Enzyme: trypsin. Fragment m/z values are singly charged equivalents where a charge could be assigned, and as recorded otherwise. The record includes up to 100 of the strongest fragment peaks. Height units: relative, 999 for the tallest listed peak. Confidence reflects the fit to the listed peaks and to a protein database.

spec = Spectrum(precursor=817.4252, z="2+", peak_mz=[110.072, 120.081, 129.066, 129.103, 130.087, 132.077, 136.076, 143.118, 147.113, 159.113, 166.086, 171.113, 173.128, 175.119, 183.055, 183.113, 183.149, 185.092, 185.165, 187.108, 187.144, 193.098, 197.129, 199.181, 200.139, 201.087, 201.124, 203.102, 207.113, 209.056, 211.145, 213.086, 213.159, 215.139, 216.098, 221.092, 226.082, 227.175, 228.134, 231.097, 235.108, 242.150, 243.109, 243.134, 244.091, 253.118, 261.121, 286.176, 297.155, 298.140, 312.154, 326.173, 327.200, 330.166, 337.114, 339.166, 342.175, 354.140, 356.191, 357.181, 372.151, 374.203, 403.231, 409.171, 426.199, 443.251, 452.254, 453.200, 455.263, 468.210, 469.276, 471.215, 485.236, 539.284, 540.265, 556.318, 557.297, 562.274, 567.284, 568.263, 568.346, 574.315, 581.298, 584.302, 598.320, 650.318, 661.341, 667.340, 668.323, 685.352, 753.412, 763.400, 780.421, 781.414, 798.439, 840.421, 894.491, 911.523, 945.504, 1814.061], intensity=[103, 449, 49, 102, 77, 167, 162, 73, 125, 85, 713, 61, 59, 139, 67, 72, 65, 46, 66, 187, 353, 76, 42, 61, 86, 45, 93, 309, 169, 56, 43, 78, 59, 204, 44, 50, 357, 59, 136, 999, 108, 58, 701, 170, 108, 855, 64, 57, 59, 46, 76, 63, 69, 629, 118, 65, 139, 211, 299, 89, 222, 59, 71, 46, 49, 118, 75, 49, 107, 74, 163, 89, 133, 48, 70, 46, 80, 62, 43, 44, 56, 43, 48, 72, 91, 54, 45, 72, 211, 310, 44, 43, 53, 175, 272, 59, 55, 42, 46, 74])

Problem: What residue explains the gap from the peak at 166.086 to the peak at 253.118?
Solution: Measured gap 87.032 versus residue mass 87.032: a match to serine (S).

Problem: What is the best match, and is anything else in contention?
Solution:
1. TEVLNQIIENQVSF [confident]

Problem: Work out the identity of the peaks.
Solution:
120.08 imm F
159.11 int(VS-CO)
166.09 y1
185.17 int(VL-CO)
187.11 int(VS)
199.18 int(II-CO)
200.14 int(LN-CO)
203.10 a2
213.09 b2-H2O
213.16 int(VL)
215.14 int(IE-CO)
216.10 int(EN-CO)
226.08 int(EN-H2O)
227.18 int(II)
228.13 int(LN)
231.10 b2
235.11 y2-H2O
242.15 int(QI)
243.11 int(NQ)
243.13 int(IE)
244.09 int(EN)
253.12 y2
312.15 b3-H2O
327.20 int(VLN)
330.17 b3
342.18 int(NQV)
354.14 int(ENQ-H2O)
356.19 int(LNQ)
372.15 int(ENQ)
443.25 b4
455.26 int(VLNQ)
469.28 int(LNQI)
485.24 int(IENQ)
539.28 b5-H2O
540.27 b5-NH3
557.30 b5
667.34 b6-H2O
668.32 b6-NH3
685.35 b6
780.42 b7-H2O
781.41 b7-NH3
798.44 b7
894.49 b8-NH3
911.52 b8

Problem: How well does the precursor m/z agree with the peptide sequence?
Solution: The calculated m/z is 817.4252, so the error is 0.0 ppm.

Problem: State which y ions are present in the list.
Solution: y1 and y2.

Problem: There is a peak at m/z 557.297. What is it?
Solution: You are looking at b5 at m/z 557.297, which corresponds to the first 5 residues (TEVLN), charge 1+.

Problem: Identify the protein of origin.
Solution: SFRICE_017517 (SFRICE_017517, A0A2H1X1Y9, Spodoptera frugiperda), residues 647 to 660; it is shared, with other genes numbering 1.